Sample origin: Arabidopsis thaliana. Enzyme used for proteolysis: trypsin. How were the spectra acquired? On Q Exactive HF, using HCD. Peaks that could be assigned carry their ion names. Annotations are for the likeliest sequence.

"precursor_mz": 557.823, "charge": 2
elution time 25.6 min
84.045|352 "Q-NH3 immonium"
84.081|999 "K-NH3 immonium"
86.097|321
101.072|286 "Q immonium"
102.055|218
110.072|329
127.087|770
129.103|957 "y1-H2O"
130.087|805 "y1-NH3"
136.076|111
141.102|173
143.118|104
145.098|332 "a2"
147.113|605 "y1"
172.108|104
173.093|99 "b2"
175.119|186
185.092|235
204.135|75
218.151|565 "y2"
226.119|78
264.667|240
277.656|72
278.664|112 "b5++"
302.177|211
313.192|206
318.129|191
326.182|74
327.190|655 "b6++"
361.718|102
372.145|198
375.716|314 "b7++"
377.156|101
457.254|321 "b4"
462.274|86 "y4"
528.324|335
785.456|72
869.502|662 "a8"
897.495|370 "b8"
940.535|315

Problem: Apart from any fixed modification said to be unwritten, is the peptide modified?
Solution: No, none.

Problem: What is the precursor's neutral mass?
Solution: Applying (m/z − 1.00728) × 2 yields 1113.631 Da.

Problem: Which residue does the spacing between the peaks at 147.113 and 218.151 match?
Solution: With a residue mass of 71.037, alanine (A) matches the gap of 71.038.

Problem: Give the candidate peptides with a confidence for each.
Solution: TAQRVPPFAK
Confidence in the match: near certain, 99%

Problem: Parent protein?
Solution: Uncharacterized GPI-anchored protein At5g19230-like domain-containing protein (AXX17_At1g49350, A0A178WIR6), residues 44 to 53 (not unique: other genes encoding it, 1).

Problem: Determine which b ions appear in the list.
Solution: b2, b4, b5, b6, b7 and b8.

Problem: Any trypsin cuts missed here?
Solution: n = 1; after R4.

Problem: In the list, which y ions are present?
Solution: y1, y2 and y4.